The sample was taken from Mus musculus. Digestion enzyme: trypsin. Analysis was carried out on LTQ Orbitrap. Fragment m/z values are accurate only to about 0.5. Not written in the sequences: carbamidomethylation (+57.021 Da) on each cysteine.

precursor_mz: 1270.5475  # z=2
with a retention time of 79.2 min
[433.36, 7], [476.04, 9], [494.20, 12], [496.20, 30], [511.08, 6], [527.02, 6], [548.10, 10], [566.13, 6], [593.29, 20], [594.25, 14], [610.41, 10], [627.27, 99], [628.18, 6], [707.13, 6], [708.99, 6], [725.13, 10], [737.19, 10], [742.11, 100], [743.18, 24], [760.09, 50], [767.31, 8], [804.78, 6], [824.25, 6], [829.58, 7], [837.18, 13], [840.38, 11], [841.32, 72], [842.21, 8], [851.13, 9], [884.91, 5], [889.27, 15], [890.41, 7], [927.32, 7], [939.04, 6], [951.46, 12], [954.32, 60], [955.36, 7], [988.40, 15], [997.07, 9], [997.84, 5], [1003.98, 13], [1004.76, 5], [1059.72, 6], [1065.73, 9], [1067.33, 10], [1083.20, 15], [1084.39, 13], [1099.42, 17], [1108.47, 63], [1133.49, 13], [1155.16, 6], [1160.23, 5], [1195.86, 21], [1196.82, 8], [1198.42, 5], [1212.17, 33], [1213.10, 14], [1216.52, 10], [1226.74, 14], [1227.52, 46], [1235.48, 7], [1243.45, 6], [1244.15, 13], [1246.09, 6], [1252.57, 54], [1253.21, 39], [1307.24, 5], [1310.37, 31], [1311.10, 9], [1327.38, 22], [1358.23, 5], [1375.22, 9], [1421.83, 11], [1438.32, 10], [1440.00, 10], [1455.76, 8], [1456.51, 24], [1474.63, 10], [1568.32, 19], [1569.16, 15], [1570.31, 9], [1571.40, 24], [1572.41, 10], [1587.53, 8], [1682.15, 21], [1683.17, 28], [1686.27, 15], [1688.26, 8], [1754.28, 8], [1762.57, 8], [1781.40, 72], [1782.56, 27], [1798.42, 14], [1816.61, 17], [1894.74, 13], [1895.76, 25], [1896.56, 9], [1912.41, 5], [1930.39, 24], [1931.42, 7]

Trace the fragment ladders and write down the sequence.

For the precursor at m/z 1270.5475 in charge state 2+, the neutral mass is 2539.080 Da.

The y ladder begins at 19.018 (water plus a proton) and is read from the C-terminus:
y? 496.20: +477.18 = a gap of unknown composition
y? 627.27: +131.07 = M
y? 742.11: +114.84 = D
y? 841.32: +99.21 = V
y? 954.32: +113.00 = L/I
y? 1083.20: +128.88 = E
y? 1212.17: +128.97 = E
y? 1327.38: +115.21 = D
y? 1456.51: +129.13 = E
y? 1571.40: +114.89 = D
y? 1686.27: +114.87 = D
y? 1930.39: +244.12 = possibly D + E, or F + P, or L/I + M, or M(+15.99) + P
Last y ion to MH+: 609.70 = a gap of unknown composition

b series (read from the N-terminus; start 1.007, a proton):
b? 511.08: +510.07 = a gap of unknown composition
b? 610.41: +99.33 = V
b? 725.13: +114.72 = D

Across the two ladders, b 725.13 to the complement of y 1686.27: 129.69 = E

Result: <gap 510.07>VDEDDEDEELVDM<gap 477.18>, incomplete where a mass is shown. L stands for leucine or isoleucine, which have the same mass.

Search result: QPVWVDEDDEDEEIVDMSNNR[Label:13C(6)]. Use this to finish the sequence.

510.07: QPVW, 510.259 by calculation
477.18: SNNR[Label:13C(6)], 477.239 by calculation
Its calculated mass is 2539.075 Da, and the precursor gives 2539.080.

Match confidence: 99%
Fragment matches: y6 (742.11); y5 (627.27); y7 (841.32); y18^2+ (1108.47); y8 (954.32); y10 (1212.17); b11-H2O or y11-NH3 (1310.37); y4 (496.20); b16-H2O (1895.76); y12 (1456.51); y6 iso1 (743.18); y16 (1930.39); y13 (1571.40); y11 (1327.38); b5-NH3 (593.29); b13-H2O (1568.32); y9 (1083.20); y14 (1686.27); b13-H2O iso1 (1569.16); y10 iso1 (1213.10); b15 or y15-NH3 (1798.42); b7-NH3 (837.18); b4-NH3 (494.20); y13 iso1 (1572.41); b9-NH3 (1067.33); b5 (610.41); b6 (725.13); y7 iso1 (842.21); y8 iso1 (955.36); y16 iso1 (1931.42); y7-NH3 (824.25); b4 (511.08); b6-H2O (707.13); y5 iso1 (628.18)